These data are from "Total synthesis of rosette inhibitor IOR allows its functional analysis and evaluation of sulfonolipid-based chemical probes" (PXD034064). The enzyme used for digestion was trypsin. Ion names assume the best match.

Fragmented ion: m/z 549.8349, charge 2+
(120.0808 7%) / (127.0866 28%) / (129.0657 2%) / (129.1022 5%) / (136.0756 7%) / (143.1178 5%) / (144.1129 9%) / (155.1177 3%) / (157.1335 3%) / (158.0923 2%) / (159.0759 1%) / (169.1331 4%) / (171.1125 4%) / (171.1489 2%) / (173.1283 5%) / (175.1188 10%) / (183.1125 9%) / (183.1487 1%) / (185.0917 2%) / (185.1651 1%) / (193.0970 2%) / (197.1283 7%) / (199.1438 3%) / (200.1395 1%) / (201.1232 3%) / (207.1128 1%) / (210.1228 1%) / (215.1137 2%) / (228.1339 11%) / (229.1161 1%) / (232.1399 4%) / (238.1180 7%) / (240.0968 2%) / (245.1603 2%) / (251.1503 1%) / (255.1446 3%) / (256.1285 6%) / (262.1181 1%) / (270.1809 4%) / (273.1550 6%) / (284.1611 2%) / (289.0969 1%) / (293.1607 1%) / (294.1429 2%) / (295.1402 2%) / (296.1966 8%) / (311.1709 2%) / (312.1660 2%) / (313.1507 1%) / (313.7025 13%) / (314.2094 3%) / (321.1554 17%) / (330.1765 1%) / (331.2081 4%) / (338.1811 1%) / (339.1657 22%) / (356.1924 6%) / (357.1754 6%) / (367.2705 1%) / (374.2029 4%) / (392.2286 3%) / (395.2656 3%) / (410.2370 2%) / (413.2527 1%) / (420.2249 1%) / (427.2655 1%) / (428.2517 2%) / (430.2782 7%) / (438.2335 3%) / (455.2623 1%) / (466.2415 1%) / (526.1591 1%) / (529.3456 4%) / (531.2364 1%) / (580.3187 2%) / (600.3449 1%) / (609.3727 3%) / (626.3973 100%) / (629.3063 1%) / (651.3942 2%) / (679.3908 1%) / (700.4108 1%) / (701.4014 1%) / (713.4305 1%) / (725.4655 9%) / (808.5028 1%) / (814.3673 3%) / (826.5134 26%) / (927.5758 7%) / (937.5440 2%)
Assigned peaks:
144.1129	a1
158.0923	y1-NH3
169.1331	int VP-CO
171.1489	int VV-CO
173.1283	int TV-CO
175.1188	y1
183.1125	int TV-H2O
197.1283	int VP
199.1438	int VV
201.1232	int TV
215.1137	y2-NH3
232.1399	y2
245.1603	a2
255.1446	b2-H2O
256.1285	b2-NH3
273.1550	b2
296.1966	int VPV
313.7025	y6++
331.2081	y3
356.1924	b3-H2O
357.1754	b3-NH3
374.2029	b3
395.2656	int VPVV
413.2527	y4-NH3
430.2782	y4
455.2623	b4-H2O
529.3456	y5
609.3727	y6-NH3
626.3973	y6
725.4655	y7
808.5028	y8-H2O
826.5134	y8
Candidates, best first:
- K[Carbamyl]TTVPVVVGR	0.80
- [Carbamyl]-KTTVPVVVGR	0.10
Taxon: Salpingoeca rosetta
Precursor neutral mass: 1097.655 Da